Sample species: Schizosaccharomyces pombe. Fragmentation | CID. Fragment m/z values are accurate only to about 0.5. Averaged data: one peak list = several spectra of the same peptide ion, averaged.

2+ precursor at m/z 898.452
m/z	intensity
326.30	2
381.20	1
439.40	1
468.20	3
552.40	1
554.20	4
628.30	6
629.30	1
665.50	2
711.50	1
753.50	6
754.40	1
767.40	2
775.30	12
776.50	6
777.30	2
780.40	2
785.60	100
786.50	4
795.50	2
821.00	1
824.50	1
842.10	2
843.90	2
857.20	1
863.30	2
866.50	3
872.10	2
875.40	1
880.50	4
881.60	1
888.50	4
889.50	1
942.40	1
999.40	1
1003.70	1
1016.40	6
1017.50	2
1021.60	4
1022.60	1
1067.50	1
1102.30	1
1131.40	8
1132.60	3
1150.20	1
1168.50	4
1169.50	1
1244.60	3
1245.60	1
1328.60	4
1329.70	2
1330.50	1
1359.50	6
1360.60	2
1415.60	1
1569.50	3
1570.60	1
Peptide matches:
1. LLPLDIDQIFC[Carbamidomethyl]SSM[Oxidation]K: 99%
Modified residues: carbamidomethylation on C11 and oxidation on M14 | Chemical formula: C79H130N18O25S2 | Matched intensity: 73% | From protein: Probable phosphatase C1687.21 (SPAC1687.21, O94461) | Position in protein: 42-56 | Taxon: Schizosaccharomyces pombe
Ions assigned: y4 = 468.20, y5 = 628.30, y5 isotope = 629.30, b6 = 665.50, y6 = 775.30, y13++ = 785.60, a8 = 880.50, y7 = 888.50, y7 isotope = 889.50, y8 = 1016.40, y8 isotope = 1017.50, b9 = 1021.60, b9 isotope = 1022.60, y9 = 1131.40, y9 isotope = 1132.60, b10 = 1168.50, b10 isotope = 1169.50, y10 = 1244.60, y10 isotope = 1245.60, b11 = 1328.60, b11 isotope = 1329.70, y11 = 1359.50, y11 isotope = 1360.60